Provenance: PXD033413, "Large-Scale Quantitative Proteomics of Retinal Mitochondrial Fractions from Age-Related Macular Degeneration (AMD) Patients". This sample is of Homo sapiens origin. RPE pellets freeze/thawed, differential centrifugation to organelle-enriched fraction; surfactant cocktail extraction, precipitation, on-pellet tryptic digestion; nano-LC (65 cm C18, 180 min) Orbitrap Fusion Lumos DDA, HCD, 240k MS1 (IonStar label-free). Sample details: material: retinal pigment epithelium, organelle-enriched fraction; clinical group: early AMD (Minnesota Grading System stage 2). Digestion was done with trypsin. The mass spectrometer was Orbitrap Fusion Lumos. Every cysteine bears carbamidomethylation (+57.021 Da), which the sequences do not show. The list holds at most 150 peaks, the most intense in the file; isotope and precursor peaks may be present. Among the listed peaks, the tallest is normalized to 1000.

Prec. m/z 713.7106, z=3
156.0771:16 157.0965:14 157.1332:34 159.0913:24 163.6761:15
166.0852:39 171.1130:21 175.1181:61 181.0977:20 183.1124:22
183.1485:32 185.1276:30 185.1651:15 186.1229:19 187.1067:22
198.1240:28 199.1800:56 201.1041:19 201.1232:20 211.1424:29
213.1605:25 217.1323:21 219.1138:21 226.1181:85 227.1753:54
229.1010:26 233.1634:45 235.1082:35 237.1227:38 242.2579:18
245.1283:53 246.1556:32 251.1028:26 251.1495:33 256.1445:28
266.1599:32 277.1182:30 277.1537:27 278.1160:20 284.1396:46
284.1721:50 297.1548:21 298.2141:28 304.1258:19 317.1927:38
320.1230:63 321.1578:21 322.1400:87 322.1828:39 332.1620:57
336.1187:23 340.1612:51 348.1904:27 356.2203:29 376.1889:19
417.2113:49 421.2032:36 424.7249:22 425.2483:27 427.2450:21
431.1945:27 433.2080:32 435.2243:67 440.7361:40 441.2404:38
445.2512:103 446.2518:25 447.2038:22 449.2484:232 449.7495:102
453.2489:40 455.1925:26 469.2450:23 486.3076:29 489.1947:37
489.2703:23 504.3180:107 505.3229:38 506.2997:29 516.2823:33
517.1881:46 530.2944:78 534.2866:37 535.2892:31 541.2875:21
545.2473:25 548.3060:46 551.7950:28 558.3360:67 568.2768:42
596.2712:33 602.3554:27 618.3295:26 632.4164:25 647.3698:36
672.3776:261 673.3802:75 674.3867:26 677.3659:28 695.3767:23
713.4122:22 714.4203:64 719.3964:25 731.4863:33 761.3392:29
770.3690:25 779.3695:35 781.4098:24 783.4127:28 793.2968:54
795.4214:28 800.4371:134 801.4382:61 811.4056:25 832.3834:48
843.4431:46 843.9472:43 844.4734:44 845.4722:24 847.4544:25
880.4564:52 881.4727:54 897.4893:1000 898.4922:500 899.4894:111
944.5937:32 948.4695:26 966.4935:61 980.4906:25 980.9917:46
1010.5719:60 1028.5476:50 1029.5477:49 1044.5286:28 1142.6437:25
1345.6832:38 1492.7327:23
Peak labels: 175.1181 = y1; 246.1556 = y2; 317.1927 = y3; 445.2512 = y4; 558.3360 = y5; 672.3776 = y6; 800.4371 = y7; 897.4893 = y8; 449.2484 = y8^2; 1010.5719 = y9; 1345.6832 = y12; 187.1067 = b2; 421.2032 = b4; 534.2866 = b5; 647.3698 = b6; 966.4935 = b9; 783.4127 = y7-17; 880.4564 = y8-17; 440.7361 = y8-17^2; 332.1620 = b3-18; 516.2823 = b5-18; 506.2997 = a5; 157.1332 = internal-AL-28; 183.1485 = internal-LP-28; 185.1276 = internal-AL; 198.1240 = internal-PQ-28; 199.1800 = internal-LL-28; 211.1424 = internal-LP; 226.1181 = internal-PQ; 227.1753 = internal-LL; 235.1082 = internal-YA; 251.1028 = internal-SY; 277.1537 = internal-YL; 298.2141 = internal-ALL; 320.1230 = internal-FGD; 322.1400 = internal-SYA; 336.1187 = internal-GDY; 340.1612 = internal-PQN; 348.1904 = internal-YAL; 433.2080 = internal-LFGD; 435.2243 = internal-SYAL; 441.2404 = y8-17^2 M+1; 446.2518 = y4 M+1; 449.7495 = y8^2 M+1; 673.3802 = y6 M+1; 674.3867 = y6 M+2; 801.4382 = y7 M+1; 898.4922 = y8 M+1; 899.4894 = y8 M+2
First choice: VSYALLFGDYLPQNIQAAR, probability 99%
Modified residues: none; Theoretical neutral mass: 2138.1160 Da; Intensity explained: 60%; Backbone bonds with an ion: 15 of 18; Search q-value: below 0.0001; Protein: Protein sel-1 homolog 1 (SEL1L, Q9UBV2); Position in protein: 225-243; Taxon: Homo sapiens; Measured neutral mass: 2138.110 Da